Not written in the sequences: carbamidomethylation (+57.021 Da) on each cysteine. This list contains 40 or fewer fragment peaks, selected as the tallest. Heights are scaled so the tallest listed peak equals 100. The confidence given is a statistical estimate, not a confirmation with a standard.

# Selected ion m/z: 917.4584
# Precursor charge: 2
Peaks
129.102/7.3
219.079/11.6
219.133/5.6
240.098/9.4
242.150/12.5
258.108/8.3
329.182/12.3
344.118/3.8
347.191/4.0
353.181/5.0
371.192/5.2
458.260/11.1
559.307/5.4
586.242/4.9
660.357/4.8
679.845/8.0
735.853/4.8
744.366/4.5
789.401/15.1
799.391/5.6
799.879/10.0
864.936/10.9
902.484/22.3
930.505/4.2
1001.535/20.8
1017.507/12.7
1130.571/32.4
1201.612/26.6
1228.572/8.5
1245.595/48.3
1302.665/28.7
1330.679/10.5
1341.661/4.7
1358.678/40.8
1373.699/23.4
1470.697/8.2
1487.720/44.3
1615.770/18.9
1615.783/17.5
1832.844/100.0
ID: TIEEAACSRRALEAEK, 0.90
Mods: only the fixed ones
Formula: C74H128N24O28S
Calculated mass: 1832.9051 Da
Precursor error: -1.5 ppm
Explained intensity: 37%
Cleavages seen: 4 of 15
Taxon: Mus musculus
Observed mass: 1832.902 Da
Fragment matches:
| m/z | ion |
|---|---|
| 1245.60 | b11+ |
| 1487.72 | b13+ |
| 1358.68 | b12+ |
| 1201.61 | y10-H2O+ |
| 329.18 | y3-H2O+ |
| 1330.68 | a12+ |
| 1228.57 | b11-NH3+ |
| 1470.70 | b13-NH3+ |
| 679.85 | b12++ |
| 129.10 | y1-H2O+ |
| 735.85 | b13-NH3++ |
| 660.36 | y6+ |
| 1341.66 | b12-NH3+ |
| 744.37 | b13++ |
| 347.19 | y3+ |

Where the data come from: The sample analysed here came from Mus musculus. Digested with trypsin. The peptides were measured on Orbitrap Fusion Lumos. Fragment peaks have been charge-reduced to 1+ wherever their charge could be determined.